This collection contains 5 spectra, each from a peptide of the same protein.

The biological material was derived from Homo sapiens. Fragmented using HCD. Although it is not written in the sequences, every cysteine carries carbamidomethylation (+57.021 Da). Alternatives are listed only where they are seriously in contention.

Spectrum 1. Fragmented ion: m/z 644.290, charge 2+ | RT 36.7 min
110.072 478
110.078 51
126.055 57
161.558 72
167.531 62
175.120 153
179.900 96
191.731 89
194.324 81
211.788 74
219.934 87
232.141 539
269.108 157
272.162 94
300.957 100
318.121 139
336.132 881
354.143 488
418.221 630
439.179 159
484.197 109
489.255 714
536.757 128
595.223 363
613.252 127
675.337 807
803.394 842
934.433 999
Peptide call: ESHMQWAWGR
Confidence: very high
Explained peaks: 934.43 (y7), 336.13 (b3-18), 803.39 (y6), 675.34 (y5), 489.26 (y4), 418.22 (y3), 232.14 (y2), 354.14 (b3), 110.07 (imm. H), 595.22 (b5-18), 269.11 (internal HM), 175.12 (y1), 613.25 (b5), 484.20 (internal SHMQ)

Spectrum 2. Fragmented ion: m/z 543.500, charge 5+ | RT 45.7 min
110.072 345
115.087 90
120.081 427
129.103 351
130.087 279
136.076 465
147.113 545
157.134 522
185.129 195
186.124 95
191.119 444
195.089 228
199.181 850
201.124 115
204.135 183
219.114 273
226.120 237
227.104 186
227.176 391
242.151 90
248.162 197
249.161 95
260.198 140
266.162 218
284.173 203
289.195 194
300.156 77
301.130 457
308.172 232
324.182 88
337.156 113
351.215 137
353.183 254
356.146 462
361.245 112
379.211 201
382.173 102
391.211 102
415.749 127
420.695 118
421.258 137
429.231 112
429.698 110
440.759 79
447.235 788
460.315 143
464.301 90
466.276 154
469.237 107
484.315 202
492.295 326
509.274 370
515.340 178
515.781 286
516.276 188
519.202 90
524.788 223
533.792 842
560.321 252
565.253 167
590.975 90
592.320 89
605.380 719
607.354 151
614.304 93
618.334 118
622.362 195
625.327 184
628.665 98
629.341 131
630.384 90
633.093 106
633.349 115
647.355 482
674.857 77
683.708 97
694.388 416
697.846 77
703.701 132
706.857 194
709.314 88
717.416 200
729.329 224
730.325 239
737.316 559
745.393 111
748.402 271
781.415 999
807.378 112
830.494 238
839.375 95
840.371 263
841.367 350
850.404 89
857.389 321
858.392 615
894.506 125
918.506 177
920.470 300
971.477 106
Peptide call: ALGHILPQLGKDWTHQGITSLYHK
Confidence: very high
Explained peaks: 447.24 (y3), 605.38 (b6), 147.11 (y1), 157.13 (a2), 647.36 (y5), 136.08 (imm. Y), 129.10 (y1-18), 110.07 (imm. H), 492.30 (b5), 130.09 (y1-17), 748.40 (y6), 560.32 (y4), 830.49 (b8), 308.17 (internal LGH), 266.16 (y2-18), 284.17 (y2), 379.21 (b4), 622.36 (b12(2+)), 185.13 (b2), 918.51 (y8), 421.26 (internal LGHI), 351.22 (a4), 703.70 (y18(3+)), 629.34 (y5-18), 415.75 (b8(2+)), 618.33 (b17(3+)), 628.67 (y16(3+)), 242.15 (b3), 464.30 (a5), 590.98 (y15(3+)), 592.32 (y10(2+)), 324.18 (y5(2+))

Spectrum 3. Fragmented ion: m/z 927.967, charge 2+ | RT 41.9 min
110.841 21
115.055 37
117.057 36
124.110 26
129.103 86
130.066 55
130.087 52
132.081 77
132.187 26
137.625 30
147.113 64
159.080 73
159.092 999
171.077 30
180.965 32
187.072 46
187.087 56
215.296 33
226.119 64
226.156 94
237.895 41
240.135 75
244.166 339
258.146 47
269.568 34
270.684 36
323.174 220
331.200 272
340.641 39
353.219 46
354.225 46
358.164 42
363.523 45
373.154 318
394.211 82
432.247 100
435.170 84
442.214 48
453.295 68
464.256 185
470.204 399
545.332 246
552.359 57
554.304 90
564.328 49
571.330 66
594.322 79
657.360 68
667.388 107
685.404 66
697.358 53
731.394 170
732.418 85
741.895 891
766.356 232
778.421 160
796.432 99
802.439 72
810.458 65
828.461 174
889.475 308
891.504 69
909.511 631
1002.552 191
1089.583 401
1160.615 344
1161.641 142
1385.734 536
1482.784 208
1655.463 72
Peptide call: GEWPPQASLSAGELTSPK
Confidence: very high
Explained peaks: 159.09 (imm. W), 741.90 (y15(2+)), 1385.73 (y14), 1089.58 (y11), 470.20 (b4), 1160.62 (y12), 244.17 (y2), 373.15 (b3), 889.48 (y9), 331.20 (y3), 545.33 (y5), 766.36 (b7), 323.17 (internal PPQ), 1482.78 (y15), 1002.55 (y10), 731.39 (y7), 432.25 (y4), 226.16 (y2-18), 129.10 (y1-18), 394.21 (internal PPQA), 802.44 (y8), 147.11 (y1), 226.12 (internal PQ), 130.09 (y1-17), 442.21 (a4), 187.07 (b2)

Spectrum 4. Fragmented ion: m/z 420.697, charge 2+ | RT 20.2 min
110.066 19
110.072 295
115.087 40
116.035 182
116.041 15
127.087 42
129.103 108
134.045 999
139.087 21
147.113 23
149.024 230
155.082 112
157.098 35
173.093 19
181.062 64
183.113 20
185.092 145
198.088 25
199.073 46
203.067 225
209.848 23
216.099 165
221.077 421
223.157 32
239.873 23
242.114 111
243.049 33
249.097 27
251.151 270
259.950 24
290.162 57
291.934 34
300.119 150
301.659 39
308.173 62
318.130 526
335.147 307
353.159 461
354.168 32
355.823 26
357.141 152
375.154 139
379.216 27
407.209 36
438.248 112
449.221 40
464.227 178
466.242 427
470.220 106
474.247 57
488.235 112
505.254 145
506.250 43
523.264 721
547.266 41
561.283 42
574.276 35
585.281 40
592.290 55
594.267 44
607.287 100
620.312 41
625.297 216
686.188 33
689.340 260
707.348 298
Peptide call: SQHLGPSD
Confidence: very high
Explained peaks: 134.05 (y1), 523.26 (b5), 318.13 (y3), 353.16 (b3), 466.24 (b4), 221.08 (y2), 335.15 (b3-18), 707.35 (b7), 110.07 (imm. H), 251.15 (internal HL), 689.34 (b7-18), 203.07 (y2-18), 625.30 (y6), 116.04 (y1-18), 216.10 (b2), 357.14 (y4-18), 300.12 (y3-18), 505.25 (b5-18), 185.09 (internal PS), 375.15 (y4), 155.08 (internal GP), 438.25 (a4), 488.24 (y5), 242.11 (internal GPS), 470.22 (y5-18), 607.29 (y6-18), 308.17 (internal HLG), 199.07 (b2-17), 127.09 (internal GP-28), 620.31 (b6), 449.22 (b4-17), 301.66 (b6-18(2+)), 157.10 (internal PS-28), 223.16 (internal HL-28), 198.09 (b2-18)

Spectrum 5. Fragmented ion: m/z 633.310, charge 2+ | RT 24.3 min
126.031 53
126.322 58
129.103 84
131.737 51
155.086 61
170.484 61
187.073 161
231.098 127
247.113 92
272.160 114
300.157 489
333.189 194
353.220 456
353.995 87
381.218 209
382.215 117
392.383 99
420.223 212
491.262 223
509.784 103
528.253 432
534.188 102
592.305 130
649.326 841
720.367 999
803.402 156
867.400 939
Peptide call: EGLVM[Oxidation]AGTASTGR
Confidence: very high
Explained peaks: 720.37 (y8), 867.40 (y9), 649.33 (y7), 300.16 (b3), 528.25 (b5-18), 491.26 (y5), 420.22 (y4), 381.22 (b4-18), 333.19 (y3), 187.07 (b2), 803.40 (y9-64), 592.31 (y6), 272.16 (a3), 247.11 (internal VM[Oxidation])

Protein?
Phosphatidate phosphatase LPIN3 (LPIN3, Q9BQK8).

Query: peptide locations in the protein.
EGLVMAGTASTGR (129-141), GEWPPQASLSAGELTSPK (206-223), ESHMQWAWGR (241-250), SQHLGPSD (373-380), ALGHILPQLGKDWTHQGITSLYHK (654-677).

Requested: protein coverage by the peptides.
The protein has 851 residues and they cover 73 of them (9%).